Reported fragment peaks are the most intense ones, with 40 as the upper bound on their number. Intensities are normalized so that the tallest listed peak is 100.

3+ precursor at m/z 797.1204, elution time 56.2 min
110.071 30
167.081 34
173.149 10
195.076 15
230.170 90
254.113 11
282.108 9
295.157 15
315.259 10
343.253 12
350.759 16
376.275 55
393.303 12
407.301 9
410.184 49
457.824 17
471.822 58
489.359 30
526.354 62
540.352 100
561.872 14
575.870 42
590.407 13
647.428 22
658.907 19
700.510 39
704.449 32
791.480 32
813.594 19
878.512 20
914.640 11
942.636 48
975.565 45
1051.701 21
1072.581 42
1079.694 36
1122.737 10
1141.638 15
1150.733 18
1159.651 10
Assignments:
376.275,y1 +K[TMT6plex]
489.359,y2 +L
590.407,y3 +T
647.428,y4 +G
704.449,y5 +G
791.480,y6 +S
878.512,y7 +S
975.565,y8 +P
343.253,b1 +[TMT6plex]-I
700.510,b2 +K[TMT6plex]
350.759,b2++
813.594,b3 +I
407.301,b3++
942.636,b4 +E
471.822,b4++
1079.694,b5 +H
540.352,b5++
1150.733,b6 +A
575.870,b6++
1141.638,y10-H3PO4
658.907,b8-H3PO4++
315.259,a1
914.640,a4
1051.701,a5
1122.737,a6
110.071,H immonium
230.170,whole tag
Peptide: [TMT6plex]-IK[TMT6plex]IEHAPS[Phospho]PSSGGTLK[TMT6plex]
Certainty: confident
Alternative assignments: n/a
PTMs: a TMT 6/10/11-plex tag on the N-terminus, a TMT 6/10/11-plex tag on K2, phosphorylation on S8 and a TMT 6/10/11-plex tag on K16; Elemental formula: C95[13C]12H181N23[15N]3O32P; Calculated mass: 2388.3386 Da; Intensity explained: 74%; Backbone bonds with an ion: 14 of 15; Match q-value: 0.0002; Source protein: Cyclin-dependent kinase 13 (CDK13, Q14004); Position in protein: 518-533; Organism: Homo sapiens; Observed mass: 2388.339 Da

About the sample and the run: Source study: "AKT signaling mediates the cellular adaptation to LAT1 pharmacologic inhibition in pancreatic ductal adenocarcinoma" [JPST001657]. Sampled organism(s): Homo sapiens. Digestion of the proteins employed trypsin. The mass spectrometer was Q Exactive.